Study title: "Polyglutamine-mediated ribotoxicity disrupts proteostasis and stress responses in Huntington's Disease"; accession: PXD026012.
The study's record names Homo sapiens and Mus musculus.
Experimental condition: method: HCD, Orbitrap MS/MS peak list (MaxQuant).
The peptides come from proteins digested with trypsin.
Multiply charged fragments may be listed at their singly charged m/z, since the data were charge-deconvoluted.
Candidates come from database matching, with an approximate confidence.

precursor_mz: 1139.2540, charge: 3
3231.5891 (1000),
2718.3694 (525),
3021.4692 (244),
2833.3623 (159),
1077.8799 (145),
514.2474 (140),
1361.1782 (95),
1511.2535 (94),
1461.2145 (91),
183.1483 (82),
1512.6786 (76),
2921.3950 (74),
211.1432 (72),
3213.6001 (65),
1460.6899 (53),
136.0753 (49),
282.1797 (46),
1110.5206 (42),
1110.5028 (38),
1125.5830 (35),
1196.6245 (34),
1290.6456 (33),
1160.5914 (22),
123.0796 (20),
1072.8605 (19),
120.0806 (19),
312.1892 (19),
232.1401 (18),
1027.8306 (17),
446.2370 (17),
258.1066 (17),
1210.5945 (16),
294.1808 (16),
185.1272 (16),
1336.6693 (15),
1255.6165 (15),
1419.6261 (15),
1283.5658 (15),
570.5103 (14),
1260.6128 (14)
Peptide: no peptide assigned
Observed mass: 3414.740 Da